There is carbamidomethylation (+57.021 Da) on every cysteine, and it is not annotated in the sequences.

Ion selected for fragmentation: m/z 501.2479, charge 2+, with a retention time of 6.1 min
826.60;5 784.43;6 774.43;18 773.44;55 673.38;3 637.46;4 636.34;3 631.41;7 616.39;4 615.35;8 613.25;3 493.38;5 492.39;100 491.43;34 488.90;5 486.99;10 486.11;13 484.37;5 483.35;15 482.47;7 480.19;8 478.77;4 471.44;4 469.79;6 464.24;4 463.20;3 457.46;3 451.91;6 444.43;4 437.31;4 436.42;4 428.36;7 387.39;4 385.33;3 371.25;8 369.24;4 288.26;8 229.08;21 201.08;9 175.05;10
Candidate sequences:
1) VEGTEDPVR: 99%
Chemical formula: C41H68N12O17; Theoretical neutral mass: 1000.4825 Da; Precursor error: -1.3 ppm; Cleavages seen: 6 of 8; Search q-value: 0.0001; From protein: SAM-dependent MTase RsmB/NOP-type domain-containing protein (Tb05.3C6.540, Q582C3); Protein positions: 591-599; Taxon: Trypanosoma brucei; Observed mass: 1000.481 Da; Order taken from the database: G3-T4, P7-V8
Ions assigned: y1+ = 175.05, a2+ = 201.08, b2+ = 229.08, b4-H2O+ = 369.24, y3+ = 371.25, y8++ = 451.91, y4+ = 486.11, precursor-H2O++ = 492.39, b6-H2O+ = 613.25, y5+ = 615.35, y5+ isotope = 616.39, b6+ = 631.41, y7+ = 773.44, y7+ isotope = 774.43

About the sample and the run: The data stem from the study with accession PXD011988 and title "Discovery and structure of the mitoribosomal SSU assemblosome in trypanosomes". The origin of the sample is Trypanosoma brucei brucei TREU927. The sample: strain: TREU927; material: affinity-purified mitoribosomal small subunit assembly intermediate. Peptides were produced with trypsin as the protease. The instrument was LTQ Orbitrap Elite. MS2 resolution: low (0.5 m/z tolerance).